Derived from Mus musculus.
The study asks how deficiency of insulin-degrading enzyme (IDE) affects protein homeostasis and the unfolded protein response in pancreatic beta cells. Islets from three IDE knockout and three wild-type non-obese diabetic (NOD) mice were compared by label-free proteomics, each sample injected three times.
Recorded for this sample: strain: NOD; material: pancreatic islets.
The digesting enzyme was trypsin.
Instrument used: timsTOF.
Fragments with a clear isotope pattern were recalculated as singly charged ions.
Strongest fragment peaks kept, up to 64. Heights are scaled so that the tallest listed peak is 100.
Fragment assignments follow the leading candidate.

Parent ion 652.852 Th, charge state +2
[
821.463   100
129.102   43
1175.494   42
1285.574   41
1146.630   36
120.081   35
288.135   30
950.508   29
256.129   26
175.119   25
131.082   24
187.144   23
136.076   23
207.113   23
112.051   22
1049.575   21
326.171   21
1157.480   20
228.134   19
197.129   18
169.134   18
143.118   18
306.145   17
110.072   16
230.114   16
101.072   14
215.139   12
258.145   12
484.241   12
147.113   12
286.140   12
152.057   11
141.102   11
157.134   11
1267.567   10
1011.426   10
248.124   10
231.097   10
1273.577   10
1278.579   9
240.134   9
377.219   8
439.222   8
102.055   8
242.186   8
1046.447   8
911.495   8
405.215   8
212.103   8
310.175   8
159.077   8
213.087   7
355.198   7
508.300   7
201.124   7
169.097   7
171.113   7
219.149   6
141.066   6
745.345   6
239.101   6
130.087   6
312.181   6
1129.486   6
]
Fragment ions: 175.119: y_1, 312.181: y_2, 821.463: y_7, 950.508: y_8, 1049.575: y_9, 1146.630: y_10, 159.077: b_1, 256.129: b_2, 355.198: b_3, 484.241: b_4, 131.082: a_1, 228.134: a_2, 326.171: int(PVE), 102.055: imm. E, 110.072: imm. H
ID: [+57.0215]-TPVEPEVAIHR
Estimated probability: 0.80